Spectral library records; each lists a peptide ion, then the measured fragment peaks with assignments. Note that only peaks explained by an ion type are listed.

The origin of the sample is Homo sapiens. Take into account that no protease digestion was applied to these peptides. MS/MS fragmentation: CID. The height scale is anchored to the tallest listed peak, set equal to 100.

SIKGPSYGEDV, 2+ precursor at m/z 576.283
517.74 46 b10(2+)
733.39 28 b7
823.35 69 y8
919.45 41 b9
951.44 100 y9
Reliability: 99%

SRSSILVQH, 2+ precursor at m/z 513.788
156.08 14 y1
266.12 5 y2-H2O
267.11 14 y2-NH3
284.13 5 y2
372.22 4 b7(2+)
383.20 5 y3
478.27 4 y4-H2O
496.29 5 y4
531.29 8 b5
644.37 24 b6
715.44 6 a7
743.44 57 b7
843.50 4 a8
871.50 100 b8
Reliability: 99%